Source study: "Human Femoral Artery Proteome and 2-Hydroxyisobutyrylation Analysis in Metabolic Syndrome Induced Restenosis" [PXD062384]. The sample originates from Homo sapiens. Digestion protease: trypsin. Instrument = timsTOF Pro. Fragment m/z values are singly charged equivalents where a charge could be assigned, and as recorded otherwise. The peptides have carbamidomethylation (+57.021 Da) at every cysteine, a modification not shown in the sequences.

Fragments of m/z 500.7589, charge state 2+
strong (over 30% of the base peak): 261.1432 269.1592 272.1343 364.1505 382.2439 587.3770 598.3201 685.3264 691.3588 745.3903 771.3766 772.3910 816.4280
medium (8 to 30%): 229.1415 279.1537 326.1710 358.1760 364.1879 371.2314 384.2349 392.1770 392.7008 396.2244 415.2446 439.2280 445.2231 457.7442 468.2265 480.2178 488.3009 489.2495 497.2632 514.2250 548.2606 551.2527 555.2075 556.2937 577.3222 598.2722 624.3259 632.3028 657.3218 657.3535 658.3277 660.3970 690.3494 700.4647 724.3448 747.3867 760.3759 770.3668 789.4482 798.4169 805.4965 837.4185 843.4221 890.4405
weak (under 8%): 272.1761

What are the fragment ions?
269.1592 y2 +HL
382.2439 y3 +L
497.2632 y4 +D
598.3201 y5 +T
745.3903 y6 +F
816.4280 y7 +A
364.1879 y6-H2O 2+
798.4169 y7-H2O
364.1505 int(FTD)

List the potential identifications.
{"SPAFTDLHL": "99%"}